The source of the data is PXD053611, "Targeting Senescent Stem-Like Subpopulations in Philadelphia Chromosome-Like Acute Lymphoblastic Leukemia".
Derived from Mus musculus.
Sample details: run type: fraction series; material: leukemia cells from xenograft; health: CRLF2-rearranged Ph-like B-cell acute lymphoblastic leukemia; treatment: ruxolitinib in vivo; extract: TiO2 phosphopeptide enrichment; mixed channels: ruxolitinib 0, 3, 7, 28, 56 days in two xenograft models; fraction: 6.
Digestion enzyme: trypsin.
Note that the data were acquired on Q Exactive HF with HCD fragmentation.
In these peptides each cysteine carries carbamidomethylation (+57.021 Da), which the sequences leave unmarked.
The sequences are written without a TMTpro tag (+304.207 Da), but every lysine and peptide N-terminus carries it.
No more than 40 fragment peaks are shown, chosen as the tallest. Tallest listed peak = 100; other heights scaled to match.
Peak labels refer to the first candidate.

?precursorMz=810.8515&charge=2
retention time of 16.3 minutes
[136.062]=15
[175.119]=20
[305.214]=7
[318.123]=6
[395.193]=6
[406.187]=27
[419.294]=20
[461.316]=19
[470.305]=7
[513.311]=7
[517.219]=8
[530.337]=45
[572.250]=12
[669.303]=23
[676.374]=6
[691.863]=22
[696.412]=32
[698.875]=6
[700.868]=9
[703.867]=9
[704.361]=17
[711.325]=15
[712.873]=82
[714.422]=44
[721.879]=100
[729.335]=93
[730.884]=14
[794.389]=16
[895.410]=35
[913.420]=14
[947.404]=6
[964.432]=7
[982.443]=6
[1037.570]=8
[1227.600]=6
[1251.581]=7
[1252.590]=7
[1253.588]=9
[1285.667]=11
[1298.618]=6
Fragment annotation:
ion	m/z
y1+ +R	175.12
y3+ +AC	406.19
y6+ +PPE	729.34
b1+ +R	461.32
y2-NH3+	318.12
y4-H2O+	517.22
y6-H2O+	711.33
y8-H3PO4+	895.41
b2-H3PO4+	530.34
b4-H3PO4+	794.39
PPEA internal	395.19
whole tag	305.21
Leading candidate: RS(ph)PS(ph)PPEACR, 99%
Modifications: phosphorylation on S2 and phosphorylation on S4
Elemental formula: C54[13C]7H104N18[15N]2O25P2S
Mass error: +1.9 ppm
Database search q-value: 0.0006
Organism: Mus musculus
Measured neutral mass: 1619.688 Da